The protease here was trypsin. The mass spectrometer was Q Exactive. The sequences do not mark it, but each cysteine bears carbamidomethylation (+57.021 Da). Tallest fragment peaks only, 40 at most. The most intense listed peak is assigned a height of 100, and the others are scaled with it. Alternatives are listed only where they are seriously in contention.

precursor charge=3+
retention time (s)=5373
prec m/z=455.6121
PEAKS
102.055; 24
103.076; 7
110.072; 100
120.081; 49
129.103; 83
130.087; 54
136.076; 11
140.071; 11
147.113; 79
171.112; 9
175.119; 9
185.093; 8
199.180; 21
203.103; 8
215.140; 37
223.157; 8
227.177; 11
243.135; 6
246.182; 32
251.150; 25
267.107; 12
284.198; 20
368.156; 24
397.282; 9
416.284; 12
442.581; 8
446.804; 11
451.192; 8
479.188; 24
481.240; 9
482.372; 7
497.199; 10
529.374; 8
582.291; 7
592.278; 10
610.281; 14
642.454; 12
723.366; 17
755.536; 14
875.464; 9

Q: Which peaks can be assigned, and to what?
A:
* 102.055 = Imm-E
* 110.072 = Imm-H
* 129.103 = y1-H2O+
* 130.087 = y1-NH3+
* 147.113 = y1+
* 171.112 = int. IG
* 199.180 = int. LL-CO
* 215.140 = a2+
* 223.157 = int. HL-CO
* 227.177 = int. LL
* 243.135 = b2+
* 246.182 = y2+
* 251.150 = int. HL
* 267.107 = int. EH
* 284.198 = int. LIG
* 368.156 = int. TEH
* 397.282 = int. LLIG
* 416.284 = y4+
* 446.804 = y8++
* 481.240 = int. TEHL
* 497.199 = int. ETEH
* 529.374 = y5+
* 582.291 = a5+
* 592.278 = b5-H2O+
* 610.281 = b5+
* 642.454 = y6+
* 723.366 = b6+
* 755.536 = y7+

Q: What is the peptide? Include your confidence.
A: {"IETEHLLIGLVK": "99%"}

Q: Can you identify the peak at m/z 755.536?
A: Assignment for m/z 755.536: y7+, i.e. the last 7 residues (LLIGLVK), charge 1+.